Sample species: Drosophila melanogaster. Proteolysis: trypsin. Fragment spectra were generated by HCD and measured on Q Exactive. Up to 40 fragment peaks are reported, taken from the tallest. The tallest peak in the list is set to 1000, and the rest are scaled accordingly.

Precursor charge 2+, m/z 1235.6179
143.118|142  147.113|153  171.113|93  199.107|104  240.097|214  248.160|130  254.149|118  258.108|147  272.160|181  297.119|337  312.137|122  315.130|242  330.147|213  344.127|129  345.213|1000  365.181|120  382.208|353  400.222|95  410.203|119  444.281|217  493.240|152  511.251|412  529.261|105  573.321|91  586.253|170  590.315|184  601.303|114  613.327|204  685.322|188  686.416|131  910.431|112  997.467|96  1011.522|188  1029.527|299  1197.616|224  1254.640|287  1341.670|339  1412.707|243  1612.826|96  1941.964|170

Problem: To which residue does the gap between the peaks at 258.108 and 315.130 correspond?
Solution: Measured gap 57.022 versus residue mass 57.021: a match to glycine (G).

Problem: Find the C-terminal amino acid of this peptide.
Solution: K = lysine.

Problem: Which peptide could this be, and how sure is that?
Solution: EQGITPMTSLASGPAPMDLEVPTK
Confidence in the match: high, 99%

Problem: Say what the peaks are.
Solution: 143.118: internal-GI-CO; 147.113: y1; 171.113: internal-GI; 199.107: internal-TP; 240.097: b2-H2O; 248.160: y2; 254.149: internal-GIT-H2O; 258.108: b2; 272.160: internal-GIT; 297.119: b3-H2O; 312.137: internal-TPM-H2O; 315.130: b3; 330.147: internal-TPM; 344.127: internal-PMD; 345.213: y3; 410.203: b4-H2O; 444.281: y4; 511.251: b5-H2O; 529.261: b5; 573.321: y5; 586.253: internal-PMDLE; 601.303: internal-PMTSLA; 685.322: internal-PMDLEV; 1011.522: y9-H2O; 1029.527: y9; 1197.616: y11; 1254.640: y12; 1341.670: y13; 1412.707: y14; 1612.826: y16; 1941.964: y19

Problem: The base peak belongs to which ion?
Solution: The peak at m/z 345.213 is assigned to y3, which represents the last 3 residues (PTK), charge 1+.